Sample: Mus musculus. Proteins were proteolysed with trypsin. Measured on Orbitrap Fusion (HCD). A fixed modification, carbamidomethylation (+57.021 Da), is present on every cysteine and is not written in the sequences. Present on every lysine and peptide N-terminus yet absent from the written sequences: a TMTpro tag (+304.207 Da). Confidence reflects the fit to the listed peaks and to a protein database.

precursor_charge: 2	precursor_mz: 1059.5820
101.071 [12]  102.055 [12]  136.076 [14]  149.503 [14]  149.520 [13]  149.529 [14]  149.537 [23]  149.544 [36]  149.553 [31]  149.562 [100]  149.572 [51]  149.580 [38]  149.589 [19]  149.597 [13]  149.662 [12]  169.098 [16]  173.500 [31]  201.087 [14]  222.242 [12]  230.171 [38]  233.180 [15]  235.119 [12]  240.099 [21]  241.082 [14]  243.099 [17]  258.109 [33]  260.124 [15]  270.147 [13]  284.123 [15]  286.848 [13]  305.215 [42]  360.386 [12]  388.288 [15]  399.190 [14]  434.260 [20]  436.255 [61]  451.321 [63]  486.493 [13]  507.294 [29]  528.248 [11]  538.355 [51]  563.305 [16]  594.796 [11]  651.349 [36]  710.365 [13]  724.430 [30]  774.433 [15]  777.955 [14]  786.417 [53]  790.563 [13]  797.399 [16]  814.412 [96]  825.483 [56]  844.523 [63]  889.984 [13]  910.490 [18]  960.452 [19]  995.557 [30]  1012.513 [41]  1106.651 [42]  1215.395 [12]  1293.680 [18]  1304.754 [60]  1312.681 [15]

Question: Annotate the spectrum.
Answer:
* 451.321 = y1
* 538.355 = y2
* 724.430 = y3
* 825.483 = y4
* 1106.651 = y7
* 1304.754 = y9
* 436.255 = b1
* 507.294 = b2
* 651.349 = b4
* 814.412 = b5
* 1012.513 = b7
* 1293.680 = b10
* 786.417 = a5
* 270.147 = int. TPA
* 136.076 = imm Y
* 305.215 = whole tag

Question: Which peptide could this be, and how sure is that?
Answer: MASGYPTPAITWSK
Confidence in the match: 0.99

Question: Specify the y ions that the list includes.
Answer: y1, y2, y3, y4, y7 and y9.

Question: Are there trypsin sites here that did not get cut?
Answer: No missed cleavages.

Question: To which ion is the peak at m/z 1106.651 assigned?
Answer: m/z 1106.651 = y7; the last 7 residues (PAITWSK), charge 1+.